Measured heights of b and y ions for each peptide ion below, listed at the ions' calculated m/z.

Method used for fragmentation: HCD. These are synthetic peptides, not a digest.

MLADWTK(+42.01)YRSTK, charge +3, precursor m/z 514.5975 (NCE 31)
* 147.11 = 9 <y1>
* 245.13 = 14 <b2>
* 316.17 = 1 <b3>
* 335.19 = 2 <y3>
* 463.26 = 9 <y7 2+>
* 491.29 = 5 <y4>
* 556.30 = 46 <y8 2+>
* 613.81 = 28 <y9 2+>
* 649.33 = 100 <y10 2+>
* 654.36 = 17 <y5>
* 705.87 = 41 <y11 2+>
* 824.46 = 17 <y6>
* 925.51 = 23 <y7>
* 1111.59 = 4 <y8>
* 1226.62 = 3 <y9>

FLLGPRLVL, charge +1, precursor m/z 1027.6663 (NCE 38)
* 261.16 = 100 <b2>
* 374.24 = 15 <b3>
* 431.27 = 18 <b4>
* 597.41 = 27 <y5>
* 654.43 = 33 <y6>
* 684.42 = 95 <b6>
* 767.51 = 30 <y7>
* 797.50 = 19 <b7>

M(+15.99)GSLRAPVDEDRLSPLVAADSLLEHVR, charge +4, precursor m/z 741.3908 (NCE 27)
* 175.12 = 17 <y1>
* 274.19 = 8 <y2>
* 327.19 = 8 <y5 2+>
* 411.25 = 17 <y3>
* 427.25 = 33 <y7 2+>
* 484.76 = 8 <y8 2+>
* 520.28 = 17 <y9 2+>
* 540.29 = 50 <y4>
* 555.80 = 17 <y10 2+>
* 585.30 = 17 <b16 3+>
* 618.32 = 25 <b17 3+>
* 642.00 = 25 <b18 3+>
* 653.37 = 67 <y5>
* 665.68 = 8 <b19 3+>
* 674.03 = 17 <y18 3+>
* 704.02 = 8 <b20 3+>
* 729.37 = 8 <b7>
* 766.46 = 17 <y6>
* 772.38 = 25 <b14 2+>
* 853.49 = 25 <y7>
* 877.45 = 100 <b16 2+>
* 897.13 = 8 <b25 3+>
* 926.98 = 83 <b17 2+>
* 962.50 = 42 <b18 2+>
* 968.52 = 42 <y8>
* 998.02 = 17 <b19 2+>
* 1010.54 = 8 <y18 2+>
* 1039.55 = 17 <y9>
* 1055.53 = 25 <b20 2+>
* 1099.05 = 17 <b21 2+>
* 1110.59 = 17 <y10>
* 1155.59 = 8 <b22 2+>

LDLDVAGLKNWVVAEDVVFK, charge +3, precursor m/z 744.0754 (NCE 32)
* 147.11 = 13 <y1>
* 197.13 = 2 <y3 2+>
* 229.12 = 47 <b2>
* 294.18 = 40 <y2>
* 342.20 = 8 <b3>
* 393.25 = 24 <y3>
* 457.23 = 27 <b4>
* 492.32 = 15 <y4>
* 520.29 = 1 <b10 2+>
* 556.30 = 10 <b5>
* 607.34 = 16 <y5>
* 613.33 = 19 <b11 2+>
* 627.33 = 10 <b6>
* 653.35 = 4 <y11 2+>
* 662.87 = 2 <b12 2+>
* 684.36 = 9 <b7>
* 712.40 = 3 <b13 2+>
* 717.39 = 9 <y12 2+>
* 736.39 = 28 <y6>
* 797.44 = 8 <b8>
* 802.45 = 8 <y14 2+>
* 807.42 = 68 <y7>
* 812.44 = 2 <b15 2+>
* 837.96 = 19 <y15 2+>
* 887.50 = 11 <y16 2+>
* 906.49 = 100 <y8>
* 925.54 = 3 <b9>
* 945.01 = 14 <y17 2+>
* 1001.55 = 10 <y18 2+>
* 1005.56 = 25 <y9>
* 1039.58 = 14 <b10>
* 1059.07 = 8 <y19 2+>
* 1191.64 = 10 <y10>
* 1225.66 = 15 <b11>
* 1305.68 = 12 <y11>
* 1324.73 = 5 <b12>
* 1433.78 = 3 <y12>

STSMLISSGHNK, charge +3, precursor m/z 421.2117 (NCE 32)
* 147.11 = 14 <y1>
* 189.09 = 26 <b2>
* 228.12 = 1 <y4 2+>
* 261.16 = 21 <y2>
* 271.64 = 4 <y5 2+>
* 276.12 = 5 <b3>
* 315.15 = 6 <y6 2+>
* 371.70 = 4 <y7 2+>
* 398.21 = 12 <y3>
* 407.16 = 3 <b4>
* 428.24 = 4 <y8 2+>
* 455.24 = 16 <y4>
* 493.76 = 1 <y9 2+>
* 520.24 = 3 <b5>
* 537.27 = 2 <y10 2+>
* 542.27 = 27 <y5>
* 629.30 = 100 <y6>
* 742.38 = 41 <y7>
* 855.47 = 22 <y8>
* 986.51 = 1 <y9>

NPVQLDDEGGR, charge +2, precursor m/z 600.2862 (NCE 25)
* 212.10 = 26 <b2>
* 232.14 = 1 <y2>
* 289.16 = 10 <y3>
* 311.17 = 50 <b3>
* 418.20 = 14 <y4>
* 439.23 = 20 <b4>
* 445.20 = 6 <y8 2+>
* 494.74 = 14 <y9 2+>
* 533.23 = 13 <y5>
* 543.26 = 61 <y10 2+>
* 552.31 = 8 <b5>
* 648.26 = 50 <y6>
* 667.34 = 3 <b6>
* 761.34 = 66 <y7>
* 782.37 = 3 <b7>
* 889.40 = 100 <y8>
* 988.47 = 25 <y9>

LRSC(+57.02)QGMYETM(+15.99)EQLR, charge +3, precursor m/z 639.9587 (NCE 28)
* 175.12 = 20 <y1>
* 270.19 = 3 <b2>
* 288.20 = 14 <y2>
* 346.67 = 5 <y5 2+>
* 351.67 = 20 <b6 2+>
* 397.20 = 22 <y6 2+>
* 416.26 = 19 <y3>
* 417.19 = 13 <b7 2+>
* 498.72 = 3 <b8 2+>
* 517.26 = 8 <b4>
* 543.25 = 11 <y8 2+>
* 545.30 = 36 <y4>
* 645.31 = 13 <b5>
* 692.34 = 32 <y5>
* 702.34 = 66 <b6>
* 793.39 = 60 <y6>
* 833.38 = 100 <b7>
* 922.43 = 49 <y7>
* 996.44 = 27 <b8>
* 1085.49 = 43 <y8>
* 1125.48 = 15 <b9>

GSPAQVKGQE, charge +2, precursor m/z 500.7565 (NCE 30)
* 145.06 = 3 <b2>
* 148.06 = 6 <y1>
* 242.11 = 2 <b3>
* 313.15 = 2 <b4>
* 428.73 = 100 <y8 2+>
* 441.21 = 1 <b5>
* 461.24 = 8 <y4>
* 472.25 = 1 <y9 2+>
* 560.30 = 9 <y5>
* 688.36 = 12 <y6>
* 759.40 = 14 <y7>
* 856.45 = 6 <y8>

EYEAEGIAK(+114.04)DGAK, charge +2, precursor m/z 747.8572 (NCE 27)
* 147.11 = 5 <y1>
* 218.15 = 2 <y2>
* 275.17 = 14 <y3>
* 293.11 = 25 <b2>
* 390.20 = 18 <y4>
* 422.16 = 26 <b3>
* 437.24 = 2 <y8 2+>
* 493.19 = 12 <b4>
* 501.76 = 4 <y9 2+>
* 537.28 = 9 <y10 2+>
* 601.80 = 17 <y11 2+>
* 622.24 = 9 <b5>
* 632.34 = 25 <y5>
* 679.26 = 9 <b6>
* 683.34 = 8 <y12 2+>
* 703.37 = 82 <y6>
* 792.34 = 7 <b7>
* 816.46 = 18 <y7>
* 863.38 = 2 <b8>
* 873.48 = 100 <y8>
* 1002.52 = 46 <y9>
* 1073.56 = 48 <y10>
* 1105.52 = 3 <b9>
* 1202.60 = 25 <y11>
* 1220.54 = 3 <b10>
* 1348.60 = 1 <b12>

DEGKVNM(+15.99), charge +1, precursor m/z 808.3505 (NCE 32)
* 166.05 = 10 <y1>
* 245.08 = 13 <b2>
* 280.10 = 21 <y2>
* 302.10 = 12 <b3>
* 379.16 = 10 <y3>
* 430.19 = 38 <b4>
* 507.26 = 10 <y4>
* 529.26 = 100 <b5>
* 564.28 = 20 <y5>
* 643.30 = 19 <b6>
* 693.32 = 9 <y6>

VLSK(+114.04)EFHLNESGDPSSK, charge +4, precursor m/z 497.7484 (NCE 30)
* 147.11 = 8 <y1>
* 209.62 = 35 <y4 2+>
* 213.16 = 22 <b2>
* 234.14 = 14 <y2>
* 267.13 = 2 <y5 2+>
* 300.19 = 3 <b3>
* 321.18 = 20 <y3>
* 339.16 = 2 <y7 2+>
* 418.23 = 100 <y4>
* 533.26 = 6 <y5>
* 534.80 = 2 <b8 2+>
* 585.77 = 2 <y11 2+>
* 590.28 = 23 <y6>
* 591.82 = 5 <b9 2+>
* 592.61 = 4 <y15 3+>
* 630.31 = 4 <y16 3+>
* 656.34 = 9 <b10 2+>
* 677.31 = 10 <y7>
* 699.85 = 2 <b11 2+>
* 723.83 = 3 <y13 2+>
* 728.36 = 3 <b12 2+>
* 785.88 = 3 <b13 2+>
* 888.41 = 2 <y15 2+>
* 920.40 = 2 <y9>
* 955.50 = 2 <b7>
* 1033.48 = 2 <y10>

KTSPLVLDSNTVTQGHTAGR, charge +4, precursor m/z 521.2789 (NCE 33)
* 175.12 = 52 <y1>
* 230.15 = 5 <b2>
* 232.14 = 14 <y2>
* 271.15 = 5 <y5 2+>
* 299.66 = 7 <y6 2+>
* 303.18 = 18 <y3>
* 313.70 = 5 <b6 2+>
* 317.18 = 10 <b3>
* 363.69 = 8 <y7 2+>
* 370.24 = 2 <b7 2+>
* 404.23 = 31 <y4>
* 414.21 = 58 <y8 2+>
* 463.74 = 40 <y9 2+>
* 486.24 = 7 <y14 3+>
* 514.27 = 32 <y10 2+>
* 519.27 = 5 <y15 3+>
* 527.32 = 86 <b5>
* 541.28 = 20 <y5>
* 560.30 = 3 <b16 3+>
* 571.29 = 18 <y11 2+>
* 578.81 = 15 <b11 2+>
* 598.31 = 100 <y6>
* 614.81 = 30 <y12 2+>
* 626.39 = 92 <b6>
* 672.32 = 26 <y13 2+>
* 726.36 = 28 <y7>
* 728.86 = 14 <y14 2+>
* 739.47 = 6 <b7>
* 827.41 = 66 <y8>
* 854.50 = 9 <b8>
* 926.48 = 15 <y9>
* 1027.53 = 3 <y10>

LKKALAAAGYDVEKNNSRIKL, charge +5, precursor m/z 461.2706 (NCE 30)
* 132.10 = 15 <y1>
* 242.19 = 10 <b2>
* 260.20 = 12 <y2>
* 277.70 = 7 <b5 2+>
* 313.22 = 16 <b6 2+>
* 348.74 = 5 <b7 2+>
* 367.88 = 2 <y9 3+>
* 373.28 = 2 <y3>
* 384.26 = 14 <b8 2+>
* 400.91 = 16 <y10 3+>
* 401.24 = 10 <b12 3+>
* 412.77 = 4 <b9 2+>
* 422.75 = 3 <y7 2+>
* 439.25 = 10 <y11 3+>
* 441.32 = 28 <b4>
* 486.80 = 38 <y8 2+>
* 493.60 = 19 <y12 3+>
* 512.61 = 52 <y13 3+>
* 529.38 = 3 <y4>
* 536.29 = 49 <y14 3+>
* 551.32 = 42 <y9 2+>
* 551.82 = 39 <b11 2+>
* 554.40 = 9 <b5>
* 559.97 = 17 <y15 3+>
* 600.86 = 40 <y10 2+>
* 601.35 = 26 <b12 2+>
* 616.41 = 8 <y5>
* 625.44 = 14 <b6>
* 658.37 = 94 <y11 2+>
* 696.48 = 9 <b7>
* 730.46 = 9 <y6>
* 739.90 = 27 <y12 2+>
* 767.51 = 3 <b8>
* 768.41 = 100 <y13 2+>
* 803.93 = 44 <y14 2+>
* 824.54 = 3 <b9>
* 839.45 = 11 <y15 2+>
* 844.50 = 24 <y7>
* 874.97 = 3 <y16 2+>
* 972.59 = 8 <y8>
* 1101.64 = 5 <y9>
* 1102.63 = 5 <b11>

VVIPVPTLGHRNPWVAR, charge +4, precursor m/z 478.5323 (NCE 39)
* 175.12 = 13 <y1>
* 199.14 = 25 <b2>
* 246.16 = 3 <y2>
* 312.23 = 1 <b3>
* 345.22 = 3 <y3>
* 449.75 = 1 <y7 2+>
* 468.59 = 7 <y12 3+>
* 518.28 = 4 <y8 2+>
* 531.30 = 2 <y4>
* 546.79 = 11 <y9 2+>
* 603.34 = 16 <y10 2+>
* 628.36 = 7 <y5>
* 653.86 = 21 <y11 2+>
* 702.39 = 100 <y12 2+>
* 742.40 = 5 <y6>
* 751.92 = 8 <y13 2+>
* 800.45 = 13 <y14 2+>